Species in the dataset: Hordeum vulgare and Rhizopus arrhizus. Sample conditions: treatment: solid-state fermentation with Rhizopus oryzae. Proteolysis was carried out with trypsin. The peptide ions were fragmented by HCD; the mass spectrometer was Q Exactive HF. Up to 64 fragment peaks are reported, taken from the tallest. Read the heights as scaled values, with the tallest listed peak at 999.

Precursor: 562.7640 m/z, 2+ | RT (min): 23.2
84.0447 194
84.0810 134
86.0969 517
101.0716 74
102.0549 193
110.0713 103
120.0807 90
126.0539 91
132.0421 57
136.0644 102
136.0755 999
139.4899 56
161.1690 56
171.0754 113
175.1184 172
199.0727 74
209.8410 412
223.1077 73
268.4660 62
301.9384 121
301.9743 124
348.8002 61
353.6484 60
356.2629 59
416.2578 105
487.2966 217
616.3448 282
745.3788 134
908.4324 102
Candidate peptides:
* ESYEEALQR | 0.99
Mods: none
Elemental formula: C47H73N13O19
Precursor mass error: -1.0 ppm
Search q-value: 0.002
Residues whose order the peaks leave open: E1-S2, L7-Q8
Assignments: 136.0755 -> Imm-Y | 86.0969 -> Imm-L/I | 616.3448 -> y5 | 487.2966 -> y4 | 84.0447 -> Imm-E-H2O | 102.0549 -> a1 | 175.1184 -> y1 | 745.3788 -> y6 | 416.2578 -> y3 | 908.4324 -> y7 | 101.0716 -> Imm-Q | 199.0727 -> b2-H2O